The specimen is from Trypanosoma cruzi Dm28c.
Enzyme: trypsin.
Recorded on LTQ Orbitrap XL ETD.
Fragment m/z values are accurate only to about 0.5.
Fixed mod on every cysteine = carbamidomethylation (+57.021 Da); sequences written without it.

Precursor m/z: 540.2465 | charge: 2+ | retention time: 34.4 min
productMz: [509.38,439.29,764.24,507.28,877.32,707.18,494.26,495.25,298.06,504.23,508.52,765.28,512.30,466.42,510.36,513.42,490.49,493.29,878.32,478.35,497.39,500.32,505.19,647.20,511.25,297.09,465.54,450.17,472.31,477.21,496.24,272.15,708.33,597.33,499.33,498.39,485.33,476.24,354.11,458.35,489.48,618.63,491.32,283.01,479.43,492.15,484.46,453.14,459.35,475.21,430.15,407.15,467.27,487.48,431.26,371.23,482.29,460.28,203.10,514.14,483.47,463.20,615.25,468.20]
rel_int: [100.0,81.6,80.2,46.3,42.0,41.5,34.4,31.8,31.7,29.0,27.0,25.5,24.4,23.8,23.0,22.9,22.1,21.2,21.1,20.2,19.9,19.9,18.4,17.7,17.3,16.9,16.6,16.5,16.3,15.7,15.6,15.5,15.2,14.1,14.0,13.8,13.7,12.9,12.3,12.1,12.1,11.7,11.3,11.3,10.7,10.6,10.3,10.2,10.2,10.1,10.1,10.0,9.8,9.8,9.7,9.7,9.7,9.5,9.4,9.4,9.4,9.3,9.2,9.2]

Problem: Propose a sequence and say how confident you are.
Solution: TTLGPCGMDK (99%)

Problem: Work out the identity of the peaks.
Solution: 450.17 = y4, 707.18 = y6, 764.24 = y7, 877.32 = y8, 439.29 = y8 2+, 203.10 = b2, 298.06 = b3-H2O, 708.33 = y6 iso1, 765.28 = y7 iso1, 878.32 = y8 iso1